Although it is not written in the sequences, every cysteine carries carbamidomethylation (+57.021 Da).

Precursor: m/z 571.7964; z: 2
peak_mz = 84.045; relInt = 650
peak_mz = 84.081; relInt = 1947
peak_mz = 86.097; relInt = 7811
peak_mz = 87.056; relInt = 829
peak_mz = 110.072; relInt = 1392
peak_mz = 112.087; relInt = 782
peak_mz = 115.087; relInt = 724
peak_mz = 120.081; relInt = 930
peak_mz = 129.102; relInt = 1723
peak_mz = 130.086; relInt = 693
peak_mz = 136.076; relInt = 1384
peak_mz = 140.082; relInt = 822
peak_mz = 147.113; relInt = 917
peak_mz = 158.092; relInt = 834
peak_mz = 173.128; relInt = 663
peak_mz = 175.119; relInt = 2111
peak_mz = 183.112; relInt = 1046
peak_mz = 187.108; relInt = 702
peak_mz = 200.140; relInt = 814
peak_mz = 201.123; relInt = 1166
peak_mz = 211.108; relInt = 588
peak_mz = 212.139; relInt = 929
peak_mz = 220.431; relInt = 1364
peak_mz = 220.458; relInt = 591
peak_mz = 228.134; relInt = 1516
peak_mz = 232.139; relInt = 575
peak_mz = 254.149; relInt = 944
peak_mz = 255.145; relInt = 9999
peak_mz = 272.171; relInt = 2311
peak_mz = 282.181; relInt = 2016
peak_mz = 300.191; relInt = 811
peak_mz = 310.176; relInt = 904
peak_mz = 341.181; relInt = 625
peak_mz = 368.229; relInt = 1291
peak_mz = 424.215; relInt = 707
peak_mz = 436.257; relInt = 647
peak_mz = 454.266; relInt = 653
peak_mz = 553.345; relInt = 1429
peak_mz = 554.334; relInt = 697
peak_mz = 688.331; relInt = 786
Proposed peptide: LNNITYNYK
Assignment confidence: 0.99
PTMs: none
Formula: C52H79N13O16
Calculated mass: 1141.5768 Da
Precursor mass error: +1.3 ppm
Matched intensity: 36%
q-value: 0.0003
Protein's organism: Plasmodium falciparum
Precursor neutral mass: 1141.578 Da
Assignments: y1 = 147.113, y2 = 310.176, y3 = 424.215, y5 = 688.331, b2 = 228.134, y1-H2O = 129.102, y1-NH3 = 130.086, b2-NH3 = 211.108, a2 = 200.140, immonium K-NH3 = 84.081, immonium L/I = 86.097, immonium N = 87.056, immonium Y = 136.076

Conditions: The sample comes from Plasmodium falciparum 3D7. Sample details: genotype: episomal PfRbx1-myc expression; treatment: Myc-Trap immunoprecipitation; extract: anti-Myc immunoprecipitate eluate. Peptides were produced with trypsin as the protease. Which instrument and fragmentation? Q Exactive HF and HCD.